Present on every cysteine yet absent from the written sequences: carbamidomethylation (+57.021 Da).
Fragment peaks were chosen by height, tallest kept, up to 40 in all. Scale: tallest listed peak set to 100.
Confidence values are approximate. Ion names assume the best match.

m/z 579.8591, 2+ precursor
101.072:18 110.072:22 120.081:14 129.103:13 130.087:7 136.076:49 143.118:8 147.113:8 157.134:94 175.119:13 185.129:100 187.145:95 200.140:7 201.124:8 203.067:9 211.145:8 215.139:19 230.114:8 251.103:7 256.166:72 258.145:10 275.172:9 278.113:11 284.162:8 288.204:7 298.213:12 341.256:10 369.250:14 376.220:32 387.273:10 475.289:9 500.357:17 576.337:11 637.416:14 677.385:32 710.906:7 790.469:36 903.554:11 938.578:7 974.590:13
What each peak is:
y1 147.113
y2 275.172
y3 376.220
y4 475.289
y5 576.337
y6 677.385
y7 790.469
y8 903.554
y9 974.590
b2 185.129
b3 256.166
b4 369.250
y1-H2O 129.103
y1-NH3 130.087
y2-NH3 258.145
a2 157.134
a4 341.256
int. LT-CO 187.145
int. TV 201.124
int. LT 215.139
int. TQ 230.114
int. LAI 298.213
imm. Q 101.072
Putative peptide: ALAILTTVTQK [99%]
Error: +1.4 ppm
Matched intensity: 75%
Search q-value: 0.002
Observed mass: 1157.704 Da
Specificity: one end was not made by the enzyme
Stretches of unproven order: A1-L2

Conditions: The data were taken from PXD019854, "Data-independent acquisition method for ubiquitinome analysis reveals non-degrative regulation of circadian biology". Sample source (organism): Homo sapiens. Sample conditions: strain: U2OS; material: cells; treatment: MG132 (proteasome inhibitor); dose: 10 µM; time: 4 h; medium: DMEM with 10% fetal bovine serum; extract: diGly (K-ε-GG) antibody enrichment; fraction: pool P2. Proteolytic enzyme: trypsin. Fragment spectra were generated by HCD and measured on Q Exactive.